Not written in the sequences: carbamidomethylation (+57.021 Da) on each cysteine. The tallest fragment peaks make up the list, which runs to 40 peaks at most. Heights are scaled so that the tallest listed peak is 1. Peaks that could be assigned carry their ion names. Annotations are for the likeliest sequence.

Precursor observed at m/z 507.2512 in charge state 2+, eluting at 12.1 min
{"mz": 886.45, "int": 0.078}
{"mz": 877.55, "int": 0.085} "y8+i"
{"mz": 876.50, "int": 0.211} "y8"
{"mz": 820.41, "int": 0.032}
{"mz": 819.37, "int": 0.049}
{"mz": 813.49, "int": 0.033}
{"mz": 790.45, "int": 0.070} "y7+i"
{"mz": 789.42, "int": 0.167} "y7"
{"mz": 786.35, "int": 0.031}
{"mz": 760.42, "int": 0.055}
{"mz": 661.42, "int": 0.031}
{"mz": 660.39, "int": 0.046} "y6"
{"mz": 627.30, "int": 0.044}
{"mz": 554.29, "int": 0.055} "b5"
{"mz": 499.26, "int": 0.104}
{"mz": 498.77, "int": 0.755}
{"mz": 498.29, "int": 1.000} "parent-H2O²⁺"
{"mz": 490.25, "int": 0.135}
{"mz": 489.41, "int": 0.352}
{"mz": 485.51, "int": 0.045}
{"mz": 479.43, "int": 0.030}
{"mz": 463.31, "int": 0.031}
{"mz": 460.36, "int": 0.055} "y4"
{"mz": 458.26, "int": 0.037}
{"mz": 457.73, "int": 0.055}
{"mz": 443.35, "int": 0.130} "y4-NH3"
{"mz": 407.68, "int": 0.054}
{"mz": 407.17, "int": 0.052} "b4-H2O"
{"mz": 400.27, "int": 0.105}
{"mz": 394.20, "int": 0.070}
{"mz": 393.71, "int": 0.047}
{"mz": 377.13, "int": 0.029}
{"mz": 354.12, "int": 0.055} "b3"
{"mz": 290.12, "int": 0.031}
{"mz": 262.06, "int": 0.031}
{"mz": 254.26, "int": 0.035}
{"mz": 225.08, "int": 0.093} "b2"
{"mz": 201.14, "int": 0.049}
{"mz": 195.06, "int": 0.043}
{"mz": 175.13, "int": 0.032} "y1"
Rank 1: HSEAEATLR
Assignment confidence: 99%
Mass error: -5.8 ppm | Explained intensity: 46% | Cleavages seen: 5 of 8 | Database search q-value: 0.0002 | Taxon: Prymnesium parvum | Observed mass: 1012.488 Da

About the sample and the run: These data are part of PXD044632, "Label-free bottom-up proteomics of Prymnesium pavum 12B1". Sample organism: Prymnesium parvum. Conditions of this sample: strain: 12B1; material: lyophilized cell pellet; extract: tryptic peptides (urea/SDS lysate). Proteolysis: trypsin. Which instrument and fragmentation? Orbitrap Fusion and CID. Fragment masses are of low resolution, good to about 0.5 m/z.